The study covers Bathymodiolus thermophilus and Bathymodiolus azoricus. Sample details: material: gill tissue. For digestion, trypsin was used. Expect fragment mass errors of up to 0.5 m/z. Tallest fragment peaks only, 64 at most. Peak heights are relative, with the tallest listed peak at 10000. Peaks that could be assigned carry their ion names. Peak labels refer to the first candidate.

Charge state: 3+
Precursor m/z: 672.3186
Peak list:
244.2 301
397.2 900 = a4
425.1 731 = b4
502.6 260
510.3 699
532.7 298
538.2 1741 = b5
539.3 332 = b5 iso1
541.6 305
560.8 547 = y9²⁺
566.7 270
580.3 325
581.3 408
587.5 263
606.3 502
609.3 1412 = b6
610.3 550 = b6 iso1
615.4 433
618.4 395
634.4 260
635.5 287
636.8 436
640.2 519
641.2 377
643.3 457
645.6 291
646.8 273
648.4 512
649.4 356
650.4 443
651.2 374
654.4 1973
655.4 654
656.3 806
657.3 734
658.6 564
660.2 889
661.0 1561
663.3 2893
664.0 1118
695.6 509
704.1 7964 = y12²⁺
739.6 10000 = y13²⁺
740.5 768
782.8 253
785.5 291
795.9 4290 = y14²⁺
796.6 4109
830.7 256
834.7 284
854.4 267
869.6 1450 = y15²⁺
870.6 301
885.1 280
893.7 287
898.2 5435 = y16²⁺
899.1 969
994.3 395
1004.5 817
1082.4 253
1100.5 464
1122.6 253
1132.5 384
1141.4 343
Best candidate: GYGFIAGDNGNQYFVHQK, very strong
Precursor mass error: +0.3 ppm | Intensity explained: 53% | Bond coverage: 6 of 17 | Precursor neutral mass: 2013.934 Da | Order not shown by the fragments: G1-Y2, G7-N9, G10-K18